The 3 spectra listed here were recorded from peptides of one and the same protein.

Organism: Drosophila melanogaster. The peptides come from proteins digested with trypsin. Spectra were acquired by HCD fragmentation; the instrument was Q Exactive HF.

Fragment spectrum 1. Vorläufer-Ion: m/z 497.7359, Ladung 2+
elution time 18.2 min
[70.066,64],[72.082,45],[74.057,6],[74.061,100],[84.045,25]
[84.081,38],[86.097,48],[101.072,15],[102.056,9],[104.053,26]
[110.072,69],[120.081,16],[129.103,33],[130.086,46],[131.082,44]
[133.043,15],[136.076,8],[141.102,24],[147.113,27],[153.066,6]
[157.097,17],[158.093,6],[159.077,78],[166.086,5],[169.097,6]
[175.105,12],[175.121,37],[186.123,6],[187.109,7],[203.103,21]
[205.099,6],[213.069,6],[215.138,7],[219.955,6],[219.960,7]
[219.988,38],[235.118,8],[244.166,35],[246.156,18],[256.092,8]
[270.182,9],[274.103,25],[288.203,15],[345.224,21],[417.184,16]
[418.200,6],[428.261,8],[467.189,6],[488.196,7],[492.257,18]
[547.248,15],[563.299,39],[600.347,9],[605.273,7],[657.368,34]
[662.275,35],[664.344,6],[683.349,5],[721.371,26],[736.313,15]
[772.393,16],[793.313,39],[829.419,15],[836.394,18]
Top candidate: TGDGTAM[Oxidation]VAR
Est. probability: 99%
Matched peaks: 74.061 [a1], 159.077 [b2], 72.082 [immonium V], 131.082 [a2], 563.299 [y5], 175.121 [y1], 657.368 [y7-CH4SO], 721.371 [y7], 104.053 [immonium M], 274.103 [b3], 345.224 [y3], 492.257 [y4], 246.156 [y2], 836.394 [y8], 772.393 [y8-CH4SO], 829.419 [y9-CH4SO], 600.347 [y6-CH4SO], 428.261 [y4-CH4SO], 256.092 [b3-H2O], 664.344 [y6], 158.093 [y1-NH3]

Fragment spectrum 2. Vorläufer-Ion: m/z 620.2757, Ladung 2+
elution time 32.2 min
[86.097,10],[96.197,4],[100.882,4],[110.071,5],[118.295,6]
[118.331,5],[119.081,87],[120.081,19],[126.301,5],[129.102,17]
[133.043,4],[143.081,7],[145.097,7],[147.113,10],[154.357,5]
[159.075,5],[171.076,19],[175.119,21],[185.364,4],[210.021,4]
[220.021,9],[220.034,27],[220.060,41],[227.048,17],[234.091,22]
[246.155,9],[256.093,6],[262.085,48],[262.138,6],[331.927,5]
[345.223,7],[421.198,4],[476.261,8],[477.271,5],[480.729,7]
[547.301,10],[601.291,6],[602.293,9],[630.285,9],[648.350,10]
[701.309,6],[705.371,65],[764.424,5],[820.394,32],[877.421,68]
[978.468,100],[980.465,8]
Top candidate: TC[Carbamidomethyl]TGDGTAMVAR
Est. probability: 99%
Matched peaks: 978.468 [y10], 877.421 [y9], 705.371 [y7], 262.085 [b2], 820.394 [y8], 234.091 [a2], 175.119 [y1], 547.301 [y5], 648.350 [y6], 246.155 [y2], 476.261 [y4], 480.729 [y10-H2O++], 345.223 [y3], 159.075 [internal TG], 133.043 [immonium C(cam)]

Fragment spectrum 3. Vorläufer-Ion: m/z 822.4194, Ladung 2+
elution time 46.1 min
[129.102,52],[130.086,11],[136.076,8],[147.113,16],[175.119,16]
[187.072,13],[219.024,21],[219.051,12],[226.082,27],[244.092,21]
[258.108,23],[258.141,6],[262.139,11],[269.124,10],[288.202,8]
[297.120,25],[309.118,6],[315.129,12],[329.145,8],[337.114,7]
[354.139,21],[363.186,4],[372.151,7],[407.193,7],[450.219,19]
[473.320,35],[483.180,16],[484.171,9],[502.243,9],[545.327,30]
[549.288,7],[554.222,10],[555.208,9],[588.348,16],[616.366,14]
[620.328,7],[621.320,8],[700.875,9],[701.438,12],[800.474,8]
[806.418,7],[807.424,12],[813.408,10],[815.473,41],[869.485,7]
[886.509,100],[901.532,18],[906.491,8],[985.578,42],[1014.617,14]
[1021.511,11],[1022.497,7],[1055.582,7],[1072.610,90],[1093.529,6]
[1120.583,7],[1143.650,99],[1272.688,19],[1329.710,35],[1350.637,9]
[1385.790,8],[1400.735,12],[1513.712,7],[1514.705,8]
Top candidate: ENAGEASVANLDK[Carbamidomethyl]LR
Est. probability: 90%
Matched peaks: 886.509 [y7], 1143.650 [y10], 1072.610 [y9], 985.578 [y8], 815.473 [y6], 473.320 [y3], 1329.710 [y12], 226.082 [b2-H2O], 297.120 [b3-H2O], 258.108 [internal AGE], 244.092 [b2], 354.139 [b4-H2O], 1272.688 [y11], 483.180 [b5-H2O], 175.119 [y1], 588.348 [y4], 187.072 [internal GE], 315.129 [b3], 1400.735 [y13], 813.408 [prec-H2O++], 554.222 [b6-H2O], 484.171 [b5-NH3], 700.875 [y13++], 555.208 [b6-NH3], 288.202 [y2], 329.145 [internal AGEA], 372.151 [b4], 869.485 [y7-NH3], 1055.582 [y9-NH3]

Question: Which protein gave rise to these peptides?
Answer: Succinate dehydrogenase [ubiquinone] flavoprotein subunit, mitochondrial (SdhA, Q94523).

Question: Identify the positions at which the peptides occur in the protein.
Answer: TCTGDGTAMVAR (268-279), TGDGTAMVAR (270-279), ENAGEASVANLDKLR (484-498).

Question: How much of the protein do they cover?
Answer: The covered part amounts to 27 of 661 residues (4%).